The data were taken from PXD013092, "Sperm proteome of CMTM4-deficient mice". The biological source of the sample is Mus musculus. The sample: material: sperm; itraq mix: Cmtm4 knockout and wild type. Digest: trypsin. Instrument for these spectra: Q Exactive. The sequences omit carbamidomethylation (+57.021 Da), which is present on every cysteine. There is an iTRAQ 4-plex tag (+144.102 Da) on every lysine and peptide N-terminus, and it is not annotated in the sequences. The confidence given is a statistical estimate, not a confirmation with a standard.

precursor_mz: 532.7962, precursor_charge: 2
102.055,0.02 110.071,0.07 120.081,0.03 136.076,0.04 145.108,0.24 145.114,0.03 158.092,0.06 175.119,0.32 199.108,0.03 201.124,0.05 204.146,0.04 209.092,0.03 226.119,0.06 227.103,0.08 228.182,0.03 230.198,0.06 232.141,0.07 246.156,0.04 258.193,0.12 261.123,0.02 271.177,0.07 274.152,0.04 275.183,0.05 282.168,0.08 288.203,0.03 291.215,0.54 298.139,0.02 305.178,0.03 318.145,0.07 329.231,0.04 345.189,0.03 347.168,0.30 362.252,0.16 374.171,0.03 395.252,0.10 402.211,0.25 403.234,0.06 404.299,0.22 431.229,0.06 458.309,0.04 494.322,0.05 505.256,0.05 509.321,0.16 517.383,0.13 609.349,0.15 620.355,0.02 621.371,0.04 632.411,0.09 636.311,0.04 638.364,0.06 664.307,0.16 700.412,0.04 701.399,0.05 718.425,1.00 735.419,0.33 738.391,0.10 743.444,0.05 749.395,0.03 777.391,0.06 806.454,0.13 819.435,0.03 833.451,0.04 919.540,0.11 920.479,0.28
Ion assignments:
175.119	y1
288.203	y2
458.309	y4
621.371	y5
718.425	y6
833.451	y7
232.141	b1
347.168	b2
664.307	b5
777.391	b6
158.092	y1-NH3
271.177	y2-NH3
701.399	y6-NH3
204.146	a1
636.311	a5
749.395	a6
318.145	int(PYG)
431.229	int(PYGI)
136.076	immonium Y
145.108	intact tag
Putative IDs:
  SDPYGIIR [0.99]
Elemental formula: C45[13C]3H77N12[15N]O14 | Neutral mass: 1063.578 Da